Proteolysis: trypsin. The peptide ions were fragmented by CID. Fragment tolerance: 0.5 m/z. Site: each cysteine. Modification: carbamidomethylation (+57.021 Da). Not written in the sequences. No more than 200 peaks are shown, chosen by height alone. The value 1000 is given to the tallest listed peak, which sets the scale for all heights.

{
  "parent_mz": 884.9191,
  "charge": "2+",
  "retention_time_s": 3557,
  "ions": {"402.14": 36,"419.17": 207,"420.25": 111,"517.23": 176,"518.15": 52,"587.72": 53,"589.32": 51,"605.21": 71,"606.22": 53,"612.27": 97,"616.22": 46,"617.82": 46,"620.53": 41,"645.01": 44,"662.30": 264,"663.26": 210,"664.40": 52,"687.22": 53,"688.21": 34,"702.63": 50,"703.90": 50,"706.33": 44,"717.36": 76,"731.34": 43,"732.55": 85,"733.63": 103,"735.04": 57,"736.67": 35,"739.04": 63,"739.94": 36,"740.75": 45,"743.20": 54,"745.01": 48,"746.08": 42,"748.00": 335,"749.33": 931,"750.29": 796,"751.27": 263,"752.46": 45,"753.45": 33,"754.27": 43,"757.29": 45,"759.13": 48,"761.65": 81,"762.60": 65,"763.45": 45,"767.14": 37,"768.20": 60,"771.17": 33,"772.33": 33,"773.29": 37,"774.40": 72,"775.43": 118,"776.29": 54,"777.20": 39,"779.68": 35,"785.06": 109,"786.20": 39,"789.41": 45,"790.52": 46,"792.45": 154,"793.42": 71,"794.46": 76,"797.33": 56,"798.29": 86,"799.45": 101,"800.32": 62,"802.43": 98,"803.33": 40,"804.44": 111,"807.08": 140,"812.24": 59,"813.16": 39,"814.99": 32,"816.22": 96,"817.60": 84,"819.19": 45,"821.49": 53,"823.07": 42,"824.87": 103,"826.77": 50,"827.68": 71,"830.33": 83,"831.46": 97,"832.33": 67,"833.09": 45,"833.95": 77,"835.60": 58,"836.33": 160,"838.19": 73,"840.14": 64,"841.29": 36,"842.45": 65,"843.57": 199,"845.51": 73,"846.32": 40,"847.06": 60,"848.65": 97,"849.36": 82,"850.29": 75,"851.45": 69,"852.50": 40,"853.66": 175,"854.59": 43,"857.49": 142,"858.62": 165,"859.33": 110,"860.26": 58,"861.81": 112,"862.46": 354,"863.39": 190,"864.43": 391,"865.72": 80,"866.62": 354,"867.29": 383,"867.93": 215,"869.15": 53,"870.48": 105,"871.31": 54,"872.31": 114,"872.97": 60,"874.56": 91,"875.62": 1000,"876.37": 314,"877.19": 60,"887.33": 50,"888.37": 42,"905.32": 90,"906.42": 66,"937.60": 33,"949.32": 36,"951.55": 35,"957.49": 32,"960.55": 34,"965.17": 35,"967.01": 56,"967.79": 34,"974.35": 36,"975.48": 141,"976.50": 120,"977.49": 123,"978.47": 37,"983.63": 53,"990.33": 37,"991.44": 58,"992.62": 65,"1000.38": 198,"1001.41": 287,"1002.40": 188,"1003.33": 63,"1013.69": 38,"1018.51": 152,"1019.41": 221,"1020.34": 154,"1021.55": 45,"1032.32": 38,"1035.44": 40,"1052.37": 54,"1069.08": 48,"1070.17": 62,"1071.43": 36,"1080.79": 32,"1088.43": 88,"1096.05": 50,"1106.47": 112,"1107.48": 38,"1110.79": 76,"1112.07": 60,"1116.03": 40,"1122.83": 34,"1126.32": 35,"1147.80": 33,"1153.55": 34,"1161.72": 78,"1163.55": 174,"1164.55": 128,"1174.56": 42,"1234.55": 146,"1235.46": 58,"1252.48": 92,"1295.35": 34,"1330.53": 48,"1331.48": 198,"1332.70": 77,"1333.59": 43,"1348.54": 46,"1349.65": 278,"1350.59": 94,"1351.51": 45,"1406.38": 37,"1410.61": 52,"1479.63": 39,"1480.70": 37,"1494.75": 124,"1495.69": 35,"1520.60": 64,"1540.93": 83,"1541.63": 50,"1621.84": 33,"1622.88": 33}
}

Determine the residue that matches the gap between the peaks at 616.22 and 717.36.
The step is 101.14; threonine (T) has residue mass 101.05 and matches it.

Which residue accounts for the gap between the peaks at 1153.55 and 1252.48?
With a residue mass of 99.07, valine (V) matches the gap of 98.93.

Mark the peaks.
y6	616.22
y7	717.36
y8	864.43
y9	977.49
y10	1106.47
y11	1163.55
y14	1494.75
y14^2	748.00
b7	792.45
b8	905.32
b9	1052.37
b10	1153.55
b11	1252.48
b13	1410.61
b7-NH3	775.43
b8-H2O	887.33
b9-NH3	1035.44
b14-H2O	1479.63
y5 or b4-H2O	517.23
y12 or b11-H2O	1234.55
prec-H2O^2	875.62
b7-NH3 13C	776.29
b7 13C	793.42
b8 13C	906.42
y9 13C	978.47
y10 13C	1107.48
y11 13C	1164.55
y14 13C	1495.69

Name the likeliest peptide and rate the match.
CNPYAGELFTVGTSPR
Confidence: 0.99

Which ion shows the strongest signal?
At m/z 875.62 the ion is prec-H2O^2, which denotes the whole peptide after loss of water.

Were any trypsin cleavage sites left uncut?
No site was missed.

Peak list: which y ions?
y6, y7, y8, y9, y10, y11 and y14.